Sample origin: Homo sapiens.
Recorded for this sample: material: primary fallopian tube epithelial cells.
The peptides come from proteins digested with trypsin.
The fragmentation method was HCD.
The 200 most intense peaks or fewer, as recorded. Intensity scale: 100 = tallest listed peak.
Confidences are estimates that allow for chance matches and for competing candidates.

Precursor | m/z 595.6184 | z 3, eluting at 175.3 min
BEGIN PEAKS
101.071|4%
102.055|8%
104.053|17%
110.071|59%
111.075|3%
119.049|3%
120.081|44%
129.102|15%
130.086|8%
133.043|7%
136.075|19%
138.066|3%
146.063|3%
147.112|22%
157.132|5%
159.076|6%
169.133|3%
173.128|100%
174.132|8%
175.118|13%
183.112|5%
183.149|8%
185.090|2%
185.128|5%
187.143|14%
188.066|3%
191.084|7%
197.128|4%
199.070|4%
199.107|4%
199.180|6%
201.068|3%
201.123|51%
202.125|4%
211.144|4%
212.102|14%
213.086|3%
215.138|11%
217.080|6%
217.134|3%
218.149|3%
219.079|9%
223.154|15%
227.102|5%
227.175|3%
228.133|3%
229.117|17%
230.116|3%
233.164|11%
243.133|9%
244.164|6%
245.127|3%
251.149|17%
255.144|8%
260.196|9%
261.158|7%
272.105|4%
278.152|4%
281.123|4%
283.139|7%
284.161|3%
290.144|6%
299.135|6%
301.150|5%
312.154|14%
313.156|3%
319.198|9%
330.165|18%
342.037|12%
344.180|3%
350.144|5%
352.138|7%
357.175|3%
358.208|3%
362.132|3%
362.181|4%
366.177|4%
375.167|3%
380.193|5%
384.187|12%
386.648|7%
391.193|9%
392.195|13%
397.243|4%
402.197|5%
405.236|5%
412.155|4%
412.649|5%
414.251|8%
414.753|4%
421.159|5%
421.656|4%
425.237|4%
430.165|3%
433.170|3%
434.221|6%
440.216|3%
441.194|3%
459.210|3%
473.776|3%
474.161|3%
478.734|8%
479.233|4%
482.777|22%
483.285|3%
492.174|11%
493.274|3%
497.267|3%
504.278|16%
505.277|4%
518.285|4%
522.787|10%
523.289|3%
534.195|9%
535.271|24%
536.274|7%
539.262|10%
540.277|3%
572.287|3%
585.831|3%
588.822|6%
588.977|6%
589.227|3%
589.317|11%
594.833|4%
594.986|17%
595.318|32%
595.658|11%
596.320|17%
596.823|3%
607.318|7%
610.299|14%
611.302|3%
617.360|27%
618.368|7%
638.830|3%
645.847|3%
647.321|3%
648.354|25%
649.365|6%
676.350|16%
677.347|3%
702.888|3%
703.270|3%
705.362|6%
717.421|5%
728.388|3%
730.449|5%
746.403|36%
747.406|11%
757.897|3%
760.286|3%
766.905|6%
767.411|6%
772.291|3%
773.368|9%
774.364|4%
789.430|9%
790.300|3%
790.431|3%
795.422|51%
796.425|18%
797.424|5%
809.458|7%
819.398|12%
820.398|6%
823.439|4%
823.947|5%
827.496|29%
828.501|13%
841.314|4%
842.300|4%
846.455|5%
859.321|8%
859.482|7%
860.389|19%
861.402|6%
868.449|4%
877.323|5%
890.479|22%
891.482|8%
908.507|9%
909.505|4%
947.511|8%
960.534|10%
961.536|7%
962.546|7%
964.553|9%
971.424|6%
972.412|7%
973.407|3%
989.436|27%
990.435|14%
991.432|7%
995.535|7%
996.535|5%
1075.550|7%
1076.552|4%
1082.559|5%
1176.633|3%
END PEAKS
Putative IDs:
- MSASDPNSSIFLTDTAK	high
Mods: none
Calculated mass: 1783.8298 Da
Error: +2.0 ppm
Protein: Tryptophan--tRNA ligase, cytoplasmic (WARS1, P23381)
Protein positions: 350-366
Measured neutral mass: 1783.833 Da
Annotated peaks: 104.053 [M immonium]; 120.081 [F immonium]; 129.102 [y1-18]; 130.086 [y1-17]; 147.112 [y1]; 191.084 [a2]; 201.068 [b2-18]; 201.123 [y2-17]; 202.125 [y2-17 iso1]; 218.149 [y2]; 219.079 [b2]; 272.105 [b3-18]; 281.123 [int(PNS-18)]; 299.135 [int(PNS)]; 312.154 [int(LTD-18)]; 313.156 [int(LTD-18) iso1]; 319.198 [y3]; 330.165 [int(LTD)]; 402.197 [int(NSSI)]; 434.221 [y4]; 474.161 [b5-18]; 492.174 [b5]; 535.271 [y5]; 536.274 [y5 iso1]; 589.227 [b6]; 638.830 [y12-17(2+)]; 648.354 [y6]; 703.270 [b7]; 772.291 [b8-18]; 790.300 [b8]; 795.422 [y7]; 796.425 [y7 iso1]; 797.424 [y7 iso2]; 859.321 [b9-18]; 877.323 [b9]; 908.507 [y8]; 909.505 [y8 iso1]; 972.412 [b10-18]; 973.407 [b10-18 iso1]; 995.535 [y9]; 996.535 [y9 iso1]; 1082.559 [y10]